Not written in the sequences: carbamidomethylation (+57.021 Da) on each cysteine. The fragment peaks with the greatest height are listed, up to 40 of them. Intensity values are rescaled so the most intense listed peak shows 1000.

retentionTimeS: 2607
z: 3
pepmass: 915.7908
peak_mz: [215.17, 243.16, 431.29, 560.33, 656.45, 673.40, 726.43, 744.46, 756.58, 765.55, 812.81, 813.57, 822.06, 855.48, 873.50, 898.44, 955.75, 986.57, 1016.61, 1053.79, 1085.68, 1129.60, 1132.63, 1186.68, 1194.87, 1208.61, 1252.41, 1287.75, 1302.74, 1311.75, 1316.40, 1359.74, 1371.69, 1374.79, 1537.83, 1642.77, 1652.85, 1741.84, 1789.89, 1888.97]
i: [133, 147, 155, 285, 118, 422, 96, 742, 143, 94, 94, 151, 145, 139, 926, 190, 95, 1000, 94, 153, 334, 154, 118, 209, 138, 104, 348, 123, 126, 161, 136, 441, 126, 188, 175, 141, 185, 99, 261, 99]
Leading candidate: IEDGDTLLVHDYSTTVLEAIENAAR
Confidence: 0.99
Alternatives: none in contention
Chemical formula: C118H189N31O44 | Theoretical neutral mass: 2744.3505 Da | Explained intensity: 76% | Precursor neutral mass: 2744.351 Da | Order taken from the database: I1-E2, G4-L8, N22-R25
Peak labels: 431.29 = y4 | 560.33 = y5 | 673.40 = y6 | 744.46 = y7 | 873.50 = y8 | 986.57 = y9 | 1085.68 = y10 | 1186.68 = y11 | 1287.75 = y12 | 1374.79 = y13 | 1537.83 = y14 | 1652.85 = y15 | 1789.89 = y16 | 1888.97 = y17 | 1194.87 = y22²⁺ | 1252.41 = y23²⁺ | 243.16 = b2 | 1208.61 = b11 | 1371.69 = b12 | 656.45 = y6-NH3 | 855.48 = y8-H2O | 1642.77 = b15-H2O | 822.06 = b15-H2O²⁺ | 1741.84 = b16-H2O | 215.17 = a2 | 726.43 = y7-H2O or b7-H2O

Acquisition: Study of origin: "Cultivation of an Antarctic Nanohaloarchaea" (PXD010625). The sample: run type: fraction series; organism: Candidatus Nanohaloarchaeum antarcticus with Halorubrum lacusprofundi (enrichment co-culture); material: cells (whole cell protein extract); extract: SDS-PAGE gel slice, in-gel trypsin digest; fraction: gel slice below 52 kDa. The proteins had been digested by trypsin. The mass spectrometer used for acquisition was Orbitrap Fusion Lumos. Fragment masses are of low resolution, good to about 0.5 m/z.